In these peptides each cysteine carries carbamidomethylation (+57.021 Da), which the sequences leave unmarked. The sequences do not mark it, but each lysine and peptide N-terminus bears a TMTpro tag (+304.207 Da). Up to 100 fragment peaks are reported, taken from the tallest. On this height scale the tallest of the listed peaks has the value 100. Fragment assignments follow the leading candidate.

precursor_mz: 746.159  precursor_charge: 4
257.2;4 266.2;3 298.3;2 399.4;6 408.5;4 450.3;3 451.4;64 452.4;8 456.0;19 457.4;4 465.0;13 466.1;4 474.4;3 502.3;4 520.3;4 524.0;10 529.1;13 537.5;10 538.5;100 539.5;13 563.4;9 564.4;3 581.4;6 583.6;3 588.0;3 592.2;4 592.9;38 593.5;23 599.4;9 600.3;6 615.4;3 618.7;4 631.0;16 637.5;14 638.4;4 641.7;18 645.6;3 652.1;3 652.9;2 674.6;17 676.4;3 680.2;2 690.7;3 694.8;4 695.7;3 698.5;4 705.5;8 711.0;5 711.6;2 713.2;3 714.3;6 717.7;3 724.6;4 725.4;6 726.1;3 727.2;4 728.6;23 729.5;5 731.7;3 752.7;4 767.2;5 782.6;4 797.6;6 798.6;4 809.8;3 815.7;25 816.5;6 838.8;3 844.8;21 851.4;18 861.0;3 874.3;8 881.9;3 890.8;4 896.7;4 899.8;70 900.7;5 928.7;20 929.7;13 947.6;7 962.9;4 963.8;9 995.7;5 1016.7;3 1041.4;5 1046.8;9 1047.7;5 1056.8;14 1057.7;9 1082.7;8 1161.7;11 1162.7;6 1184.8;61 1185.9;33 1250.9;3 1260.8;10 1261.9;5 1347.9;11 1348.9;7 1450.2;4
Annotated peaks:
| m/z | ion |
|---|---|
| 451.4 | y1+ |
| 538.5 | y2+ |
| 637.5 | y3+ |
| 767.2 | y12++ |
| 851.4 | y14++ |
| 899.8 | y15++ |
| 963.8 | y16++ |
| 728.6 | b3+ |
| 815.7 | b4+ |
| 928.7 | b5+ |
| 465.0 | b5++ |
| 1056.8 | b6+ |
| 529.1 | b6++ |
| 1184.8 | b7+ |
| 592.9 | b7++ |
| 641.7 | b8++ |
| 1347.9 | y10-NH3+ |
| 797.6 | b4-H2O+ |
| 452.4 | y1+ isotope |
| 539.5 | y2+ isotope |
| 638.4 | y3+ isotope |
| 729.5 | b3+ isotope |
| 816.5 | b4+ isotope |
| 929.7 | b5+ isotope |
| 1057.7 | b6+ isotope |
| 1185.9 | b7+ isotope |
| 1348.9 | y10-NH3+ isotope |
Candidate peptides: {"YFISLQQPPAPAEPESAVDVSK": "high, 99%"}
Formula: C124[13C]14H215N27[15N]4O41
Monoisotopic mass: 2980.6043 Da
Matched intensity: 60%
Source protein: E3 ubiquitin-protein ligase RNF25 (RNF25, Q96BH1)
Species: Homo sapiens

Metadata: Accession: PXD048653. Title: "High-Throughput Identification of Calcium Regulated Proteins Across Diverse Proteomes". The sample derives from Homo sapiens. The peptides result from digestion with trypsin. How were the spectra acquired? On Orbitrap Eclipse, using CID. Fragment masses are of low resolution, good to about 0.5 m/z.